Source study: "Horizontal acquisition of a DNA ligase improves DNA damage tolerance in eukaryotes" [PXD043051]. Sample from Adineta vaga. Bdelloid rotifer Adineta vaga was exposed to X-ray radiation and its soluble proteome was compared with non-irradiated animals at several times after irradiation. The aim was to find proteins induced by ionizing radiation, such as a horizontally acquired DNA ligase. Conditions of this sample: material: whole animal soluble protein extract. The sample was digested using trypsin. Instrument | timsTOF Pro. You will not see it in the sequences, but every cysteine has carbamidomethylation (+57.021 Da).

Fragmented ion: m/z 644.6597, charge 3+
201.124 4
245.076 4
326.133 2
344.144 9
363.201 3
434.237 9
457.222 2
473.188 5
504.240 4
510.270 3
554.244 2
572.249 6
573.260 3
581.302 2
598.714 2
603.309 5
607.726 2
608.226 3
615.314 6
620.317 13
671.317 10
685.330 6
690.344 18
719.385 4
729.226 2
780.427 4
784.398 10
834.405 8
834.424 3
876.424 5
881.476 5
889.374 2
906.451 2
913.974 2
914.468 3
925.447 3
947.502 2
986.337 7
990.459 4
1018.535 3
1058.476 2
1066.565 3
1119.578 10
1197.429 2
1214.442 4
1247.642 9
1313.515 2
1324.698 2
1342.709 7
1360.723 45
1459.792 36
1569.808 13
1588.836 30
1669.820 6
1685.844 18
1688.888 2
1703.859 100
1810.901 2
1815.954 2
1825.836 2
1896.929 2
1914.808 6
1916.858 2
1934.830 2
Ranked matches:
#1 DLDEVLQTHTVFSNVSK [tentative]
#2 DIDEVLQTHTVFSNVSK [tentative]
What each peak is (best match):
201.124 4 a2
245.076 4 int DE
326.133 2 b3-18
344.144 9 b3
363.201 3 none
434.237 9 none
457.222 2 none
473.188 5 b4
504.240 4 none
510.270 3 none
554.244 2 b5-18
572.249 6 none
573.260 3 none
581.302 2 none
598.714 2 none
603.309 5 none
607.726 2 none
608.226 3 none
615.314 6 y11-18(2+)
620.317 13 none
671.317 10 none
685.330 6 none
690.344 18 none
719.385 4 none
729.226 2 none
780.427 4 y7
784.398 10 none
834.405 8 none
834.424 3 none
876.424 5 none
881.476 5 y8
889.374 2 none
906.451 2 none
913.974 2 none
914.468 3 none
925.447 3 none
947.502 2 none
986.337 7 none
990.459 4 none
1018.535 3 y9
1058.476 2 none
1066.565 3 none
1119.578 10 y10
1197.429 2 none
1214.442 4 none
1247.642 9 y11
1313.515 2 none
1324.698 2 none
1342.709 7 y12-18
1360.723 45 y12
1459.792 36 y13
1569.808 13 none
1588.836 30 y14
1669.820 6 none
1685.844 18 y15-18
1688.888 2 none
1703.859 100 y15
1810.901 2 none
1815.954 2 none
1825.836 2 none
1896.929 2 none
1914.808 6 none
1916.858 2 none
1934.830 2 none